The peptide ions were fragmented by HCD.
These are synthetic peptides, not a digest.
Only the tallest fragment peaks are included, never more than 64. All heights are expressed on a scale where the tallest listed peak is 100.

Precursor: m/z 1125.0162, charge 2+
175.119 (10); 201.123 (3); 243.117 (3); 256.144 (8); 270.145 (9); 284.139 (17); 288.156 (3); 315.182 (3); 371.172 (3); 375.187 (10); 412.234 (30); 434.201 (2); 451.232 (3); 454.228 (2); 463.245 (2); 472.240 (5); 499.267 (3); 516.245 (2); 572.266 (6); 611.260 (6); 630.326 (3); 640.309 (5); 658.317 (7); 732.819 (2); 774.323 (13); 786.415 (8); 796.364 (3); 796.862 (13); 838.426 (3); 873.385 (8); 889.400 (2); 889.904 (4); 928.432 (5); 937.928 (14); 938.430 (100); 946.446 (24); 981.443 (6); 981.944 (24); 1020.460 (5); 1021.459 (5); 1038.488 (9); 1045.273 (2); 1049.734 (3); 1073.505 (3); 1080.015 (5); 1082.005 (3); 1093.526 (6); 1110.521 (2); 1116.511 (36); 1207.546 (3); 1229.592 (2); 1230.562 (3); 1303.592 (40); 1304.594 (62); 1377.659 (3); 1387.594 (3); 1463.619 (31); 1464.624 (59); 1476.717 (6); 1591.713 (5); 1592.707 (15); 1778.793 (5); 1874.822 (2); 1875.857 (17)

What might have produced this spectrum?
SSLSPWKC[Carbamidomethyl]PWFVYC[Carbamidomethyl]FER
P(correct): 0.99

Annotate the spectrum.
175.119 → y1
270.145 → b3-H2O
288.156 → b3
371.172 → internal SPW
375.187 → b4
412.234 → internal PWK
434.201 → y3-NH3
451.232 → y3
454.228 → b5-H2O
472.240 → b5
499.267 → internal SPWK
572.266 → internal PWKC[Carbamidomethyl]
611.260 → y4
630.326 → a6
640.309 → b6-H2O
658.317 → b6
774.323 → y5
786.415 → b7
796.364 → y11++
873.385 → y6
889.400 → y12++
889.904 → y12++ iso1
928.432 → b8-H2O
937.928 → y13++
946.446 → b8
981.443 → y14++
1020.460 → y7
1021.459 → y7 iso1
1116.511 → precursor-NH3++
1303.592 → y9
1304.594 → y9 iso1
1463.619 → y10
1591.713 → y11

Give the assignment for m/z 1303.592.
The ion at m/z 1303.592 is y9, corresponding to the last 9 residues (PWFVYCFER), charge 1+.

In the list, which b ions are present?
b3, b4, b5, b6, b7 and b8.